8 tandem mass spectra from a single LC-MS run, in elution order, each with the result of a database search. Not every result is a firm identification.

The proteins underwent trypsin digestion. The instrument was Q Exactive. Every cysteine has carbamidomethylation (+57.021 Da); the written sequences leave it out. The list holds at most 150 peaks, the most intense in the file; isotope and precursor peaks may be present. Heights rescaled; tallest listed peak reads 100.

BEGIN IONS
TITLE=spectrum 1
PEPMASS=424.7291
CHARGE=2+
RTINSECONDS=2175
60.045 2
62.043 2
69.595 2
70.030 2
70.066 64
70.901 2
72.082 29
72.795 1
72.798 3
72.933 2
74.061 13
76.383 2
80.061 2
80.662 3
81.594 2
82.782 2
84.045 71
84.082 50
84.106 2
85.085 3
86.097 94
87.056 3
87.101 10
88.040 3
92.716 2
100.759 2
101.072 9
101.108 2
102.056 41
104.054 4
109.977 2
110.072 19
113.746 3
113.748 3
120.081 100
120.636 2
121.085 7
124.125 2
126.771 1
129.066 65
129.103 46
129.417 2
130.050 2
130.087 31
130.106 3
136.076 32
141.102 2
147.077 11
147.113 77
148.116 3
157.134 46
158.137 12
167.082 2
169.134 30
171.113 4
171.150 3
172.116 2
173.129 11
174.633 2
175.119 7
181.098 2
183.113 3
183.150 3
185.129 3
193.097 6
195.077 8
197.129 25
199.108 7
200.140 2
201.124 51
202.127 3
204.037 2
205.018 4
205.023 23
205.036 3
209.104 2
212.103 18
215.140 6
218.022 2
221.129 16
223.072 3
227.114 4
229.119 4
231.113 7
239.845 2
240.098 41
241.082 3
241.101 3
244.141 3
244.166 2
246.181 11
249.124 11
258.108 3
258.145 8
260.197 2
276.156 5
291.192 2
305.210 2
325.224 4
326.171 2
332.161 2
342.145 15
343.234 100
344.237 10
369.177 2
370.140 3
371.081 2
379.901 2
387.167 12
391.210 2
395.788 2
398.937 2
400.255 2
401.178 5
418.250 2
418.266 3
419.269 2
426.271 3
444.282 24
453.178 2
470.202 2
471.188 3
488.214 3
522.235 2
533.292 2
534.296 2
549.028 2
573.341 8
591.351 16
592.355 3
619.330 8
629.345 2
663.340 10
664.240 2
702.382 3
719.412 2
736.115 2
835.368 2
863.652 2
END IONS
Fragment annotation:
70.066: immonium P
72.082: immonium V
74.061: immonium T
84.045: immonium E-18
84.082: immonium K-17
85.085: immonium K-17 M+1
101.072: immonium Q
101.108: immonium K
102.056: a1
120.081: immonium F
121.085: immonium F M+1
129.103: y1-18
130.087: y1-17
147.113: y1
148.116: y1 M+1
240.098: b2-18
241.082: b2-17
241.101: b2-18 M+1
246.181: y2
258.108: b2
325.224: y3-18
343.234: y3
344.237: y3 M+1
387.167: b3-18
426.271: y4-18
444.282: y4
488.214: b4-18
573.341: y5-18
591.351: y5
592.355: y5 M+1
702.382: y6-17
719.412: y6
Hits:
#1 EQFTPVK	0.98

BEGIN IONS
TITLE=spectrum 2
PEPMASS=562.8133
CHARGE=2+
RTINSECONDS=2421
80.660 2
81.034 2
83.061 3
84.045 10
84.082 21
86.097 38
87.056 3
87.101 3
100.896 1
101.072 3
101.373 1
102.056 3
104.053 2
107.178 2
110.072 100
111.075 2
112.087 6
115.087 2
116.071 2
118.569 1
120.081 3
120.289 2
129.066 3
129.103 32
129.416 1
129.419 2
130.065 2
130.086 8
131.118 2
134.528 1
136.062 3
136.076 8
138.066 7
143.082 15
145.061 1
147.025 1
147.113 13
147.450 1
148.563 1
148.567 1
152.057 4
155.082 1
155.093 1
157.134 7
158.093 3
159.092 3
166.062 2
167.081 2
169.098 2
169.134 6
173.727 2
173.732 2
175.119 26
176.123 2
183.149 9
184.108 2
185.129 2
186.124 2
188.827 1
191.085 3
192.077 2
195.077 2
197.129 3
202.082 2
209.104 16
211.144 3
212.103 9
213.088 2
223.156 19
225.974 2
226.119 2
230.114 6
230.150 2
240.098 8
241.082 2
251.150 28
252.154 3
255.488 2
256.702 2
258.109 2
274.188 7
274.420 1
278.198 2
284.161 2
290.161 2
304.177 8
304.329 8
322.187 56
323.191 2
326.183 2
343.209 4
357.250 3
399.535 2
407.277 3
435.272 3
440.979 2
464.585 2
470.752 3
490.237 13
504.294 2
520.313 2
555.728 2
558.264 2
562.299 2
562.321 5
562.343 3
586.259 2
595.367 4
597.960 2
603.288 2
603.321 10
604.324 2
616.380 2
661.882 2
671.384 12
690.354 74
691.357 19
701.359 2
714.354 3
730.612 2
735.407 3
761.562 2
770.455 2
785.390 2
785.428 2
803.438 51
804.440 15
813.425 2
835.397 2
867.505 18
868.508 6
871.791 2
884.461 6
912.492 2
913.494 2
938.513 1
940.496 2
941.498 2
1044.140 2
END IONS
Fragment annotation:
86.097: immonium L/I
87.056: immonium N
87.101: immonium L/I M+1
110.072: immonium H
111.075: immonium H M+1
112.087: immonium R-17
157.134: a2
158.093: y1-17
175.119: y1
176.123: y1 M+1
185.129: b2
202.082: internal SN
209.104: internal AH
223.156: internal HL-28
251.150: internal HL
252.154: internal HL M+1
304.177: b3-18
322.187: b3
323.191: b3 M+1
407.277: a4
435.272: b4
470.752: y8^2
490.237: y4
504.294: b5-18
603.321: y5
604.324: y5 M+1
690.354: y6
691.357: y6 M+1
785.428: y7-18
803.438: y7
804.440: y7 M+1
940.496: y8
941.498: y8 M+1
Hits:
#1 LAHLSLSNNR	0.90

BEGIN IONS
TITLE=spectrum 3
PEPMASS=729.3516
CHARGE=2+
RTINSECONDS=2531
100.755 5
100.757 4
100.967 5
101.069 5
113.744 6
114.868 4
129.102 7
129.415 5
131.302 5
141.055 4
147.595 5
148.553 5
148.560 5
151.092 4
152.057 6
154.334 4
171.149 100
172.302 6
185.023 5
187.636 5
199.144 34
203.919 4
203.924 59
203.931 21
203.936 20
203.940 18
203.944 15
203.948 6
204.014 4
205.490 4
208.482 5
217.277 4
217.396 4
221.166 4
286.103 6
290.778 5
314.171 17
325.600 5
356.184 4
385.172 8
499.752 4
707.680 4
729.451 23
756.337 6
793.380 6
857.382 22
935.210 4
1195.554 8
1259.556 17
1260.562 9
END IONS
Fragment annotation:
129.102: y1-18
171.149: a2
199.144: b2
1259.556: y11
1260.562: y11 M+1
Hits:
#1 VVSYNATISSCEK	0.40

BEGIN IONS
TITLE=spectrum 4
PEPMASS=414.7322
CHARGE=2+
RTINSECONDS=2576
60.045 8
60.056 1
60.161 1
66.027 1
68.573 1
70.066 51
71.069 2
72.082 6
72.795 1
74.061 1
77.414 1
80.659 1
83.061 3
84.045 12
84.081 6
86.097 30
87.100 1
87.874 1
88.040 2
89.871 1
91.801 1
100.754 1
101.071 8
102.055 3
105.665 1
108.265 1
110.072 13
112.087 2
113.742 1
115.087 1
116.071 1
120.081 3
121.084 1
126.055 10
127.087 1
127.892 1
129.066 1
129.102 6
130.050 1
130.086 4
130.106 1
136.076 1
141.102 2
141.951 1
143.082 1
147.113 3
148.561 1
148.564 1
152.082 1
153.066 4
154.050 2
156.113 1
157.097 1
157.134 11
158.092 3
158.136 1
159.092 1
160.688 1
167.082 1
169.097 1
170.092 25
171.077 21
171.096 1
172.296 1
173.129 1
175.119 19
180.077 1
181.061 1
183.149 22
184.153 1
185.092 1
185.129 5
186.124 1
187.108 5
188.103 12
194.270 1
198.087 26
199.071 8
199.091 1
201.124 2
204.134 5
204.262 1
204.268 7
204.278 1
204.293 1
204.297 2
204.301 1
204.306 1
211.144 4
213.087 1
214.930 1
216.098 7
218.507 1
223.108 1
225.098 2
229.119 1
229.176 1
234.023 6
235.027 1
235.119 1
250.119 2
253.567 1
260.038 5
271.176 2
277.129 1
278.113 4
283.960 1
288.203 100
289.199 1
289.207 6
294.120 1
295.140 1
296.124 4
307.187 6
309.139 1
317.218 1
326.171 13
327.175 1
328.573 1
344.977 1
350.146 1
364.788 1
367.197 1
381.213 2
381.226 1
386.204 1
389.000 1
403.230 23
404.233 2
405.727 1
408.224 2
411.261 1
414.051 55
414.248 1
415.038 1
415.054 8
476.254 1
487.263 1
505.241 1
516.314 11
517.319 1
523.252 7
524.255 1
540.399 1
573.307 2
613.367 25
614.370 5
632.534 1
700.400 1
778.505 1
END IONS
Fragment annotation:
60.045: immonium S
70.066: immonium P
71.069: immonium P M+1
84.045: immonium Q-17
86.097: immonium L/I
87.100: immonium L/I M+1
88.040: immonium D
101.071: a1
112.087: immonium R-17
157.097: internal SP-28
158.092: y1-17
167.082: internal SP-18
175.119: y1
183.149: internal PI-28
184.153: internal PI-28 M+1
185.092: internal SP
188.103: a2
198.087: b2-18
199.071: b2-17
199.091: b2-18 M+1
201.124: internal ID-28
211.144: internal PI
216.098: b2
229.119: internal ID
271.176: y2-17
288.203: y2
289.207: y2 M+1
295.140: b3-18
296.124: b3-17
307.187: y5^2
326.171: internal PID
327.175: internal PID M+1
386.204: y3-17
403.230: y3
404.233: y3 M+1
405.727: prec-18^2
408.224: b4-18
516.314: y4
517.319: y4 M+1
523.252: b5-18
524.255: b5-18 M+1
613.367: y5
614.370: y5 M+1
700.400: y6
Hits:
#1 QSPIDIR	0.95

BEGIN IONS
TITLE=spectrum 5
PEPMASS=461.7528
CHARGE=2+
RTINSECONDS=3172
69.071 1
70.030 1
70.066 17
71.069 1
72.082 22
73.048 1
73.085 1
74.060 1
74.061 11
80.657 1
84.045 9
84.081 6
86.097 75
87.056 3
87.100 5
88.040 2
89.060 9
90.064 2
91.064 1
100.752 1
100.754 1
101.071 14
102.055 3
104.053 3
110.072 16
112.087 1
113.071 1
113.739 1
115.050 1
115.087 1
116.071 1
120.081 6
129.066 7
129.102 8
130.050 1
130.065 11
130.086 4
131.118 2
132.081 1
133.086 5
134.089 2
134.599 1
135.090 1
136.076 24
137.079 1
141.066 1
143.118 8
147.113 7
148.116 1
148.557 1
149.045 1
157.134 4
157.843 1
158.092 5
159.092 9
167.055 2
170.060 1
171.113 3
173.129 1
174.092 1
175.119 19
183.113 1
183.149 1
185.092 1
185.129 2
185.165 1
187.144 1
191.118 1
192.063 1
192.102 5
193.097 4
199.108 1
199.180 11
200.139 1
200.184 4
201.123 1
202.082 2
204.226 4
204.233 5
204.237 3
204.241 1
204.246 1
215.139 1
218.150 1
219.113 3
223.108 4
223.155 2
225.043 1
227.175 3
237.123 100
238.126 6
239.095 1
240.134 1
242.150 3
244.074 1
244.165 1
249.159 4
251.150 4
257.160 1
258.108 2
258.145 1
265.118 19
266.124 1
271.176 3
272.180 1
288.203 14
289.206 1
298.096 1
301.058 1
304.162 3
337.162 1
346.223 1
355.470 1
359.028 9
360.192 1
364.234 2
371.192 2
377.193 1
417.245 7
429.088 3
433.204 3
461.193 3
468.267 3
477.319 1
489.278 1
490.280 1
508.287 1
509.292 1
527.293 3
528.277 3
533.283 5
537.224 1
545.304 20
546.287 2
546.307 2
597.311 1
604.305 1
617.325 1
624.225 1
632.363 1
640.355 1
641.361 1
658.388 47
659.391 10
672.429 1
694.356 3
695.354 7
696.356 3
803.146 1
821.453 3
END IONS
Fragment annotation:
74.060: immonium T
74.061: a1
84.045: immonium E-18
86.097: immonium L/I
87.100: immonium L/I M+1
101.071: immonium Q
102.055: immonium E
112.087: immonium R-17
136.076: immonium Y
137.079: immonium Y M+1
158.092: y1-17
175.119: y1
237.123: a2
238.126: a2 M+1
242.150: internal LQ
258.108: internal QE
265.118: b2
266.124: b2 M+1
271.176: y2-17
272.180: y2-17 M+1
288.203: y2
289.206: y2 M+1
360.192: b3-18
371.192: internal LQE
417.245: y3
527.293: y4-18
528.277: y4-17
545.304: y4
546.307: y4 M+1
641.361: y5-17
658.388: y5
659.391: y5 M+1
821.453: y6
Hits:
#1 TYLQELR	0.98

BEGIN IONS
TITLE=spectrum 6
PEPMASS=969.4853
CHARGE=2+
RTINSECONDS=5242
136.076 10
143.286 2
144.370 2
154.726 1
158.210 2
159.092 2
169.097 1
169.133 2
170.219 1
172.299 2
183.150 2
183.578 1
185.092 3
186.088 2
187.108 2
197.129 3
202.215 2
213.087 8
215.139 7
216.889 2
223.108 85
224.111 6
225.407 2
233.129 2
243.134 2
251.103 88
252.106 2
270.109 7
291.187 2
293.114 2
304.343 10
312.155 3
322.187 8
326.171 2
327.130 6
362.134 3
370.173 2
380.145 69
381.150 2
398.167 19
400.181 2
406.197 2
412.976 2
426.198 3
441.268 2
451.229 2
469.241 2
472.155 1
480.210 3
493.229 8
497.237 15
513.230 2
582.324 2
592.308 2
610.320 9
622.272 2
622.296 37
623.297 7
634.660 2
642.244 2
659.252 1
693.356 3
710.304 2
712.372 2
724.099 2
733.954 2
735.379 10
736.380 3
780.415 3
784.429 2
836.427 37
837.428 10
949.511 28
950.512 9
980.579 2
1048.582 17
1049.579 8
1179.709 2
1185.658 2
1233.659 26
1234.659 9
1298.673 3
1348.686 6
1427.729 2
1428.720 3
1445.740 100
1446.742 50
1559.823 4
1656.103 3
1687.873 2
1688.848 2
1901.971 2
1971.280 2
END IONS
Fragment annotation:
136.076: immonium Y
186.088: internal GQ
215.139: internal EL-28
223.108: a2
224.111: a2 M+1
243.134: internal EL
251.103: b2
252.106: b2 M+1
293.114: internal YE
362.134: b3-18
380.145: b3
381.150: b3 M+1
406.197: internal YEL
493.229: b4
622.272: b5
1427.729: y12-18
1428.720: y12-17
1445.740: y12
1446.742: y12 M+1
1687.873: y14
Hits:
#1 SYELEPGQHVRLPCPR	0.45

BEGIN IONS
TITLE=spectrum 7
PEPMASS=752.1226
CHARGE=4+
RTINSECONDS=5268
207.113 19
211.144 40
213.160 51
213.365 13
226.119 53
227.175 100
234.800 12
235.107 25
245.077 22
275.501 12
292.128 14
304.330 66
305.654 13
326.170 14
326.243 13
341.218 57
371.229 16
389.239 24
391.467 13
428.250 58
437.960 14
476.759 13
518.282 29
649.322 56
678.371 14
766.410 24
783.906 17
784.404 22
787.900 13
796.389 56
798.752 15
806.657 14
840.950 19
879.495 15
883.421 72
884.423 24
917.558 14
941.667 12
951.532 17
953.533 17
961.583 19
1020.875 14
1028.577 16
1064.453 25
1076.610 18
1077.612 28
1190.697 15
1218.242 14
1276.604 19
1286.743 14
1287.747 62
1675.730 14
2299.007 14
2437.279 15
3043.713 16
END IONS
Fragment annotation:
213.160: b2
341.218: b3
371.229: y3-18
389.239: y3
518.282: y4
649.322: y5
783.906: b14^2
784.404: b14^2 M+1
796.389: y6
883.421: y7
884.423: y7 M+1
Hits:
#1 VLQVANDHRDVTFAIADEQSFMEELK	0.90

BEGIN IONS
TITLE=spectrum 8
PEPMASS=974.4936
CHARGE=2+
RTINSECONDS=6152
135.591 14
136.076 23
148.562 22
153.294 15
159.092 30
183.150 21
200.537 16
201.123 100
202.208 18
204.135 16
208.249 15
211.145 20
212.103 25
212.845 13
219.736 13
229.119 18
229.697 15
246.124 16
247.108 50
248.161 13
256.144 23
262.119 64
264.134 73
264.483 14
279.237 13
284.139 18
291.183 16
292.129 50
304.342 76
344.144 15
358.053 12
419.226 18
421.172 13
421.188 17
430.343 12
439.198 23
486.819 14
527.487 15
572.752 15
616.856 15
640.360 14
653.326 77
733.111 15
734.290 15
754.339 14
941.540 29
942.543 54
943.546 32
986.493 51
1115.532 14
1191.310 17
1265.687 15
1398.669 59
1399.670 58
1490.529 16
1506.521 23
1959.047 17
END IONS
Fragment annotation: none
Hits: none found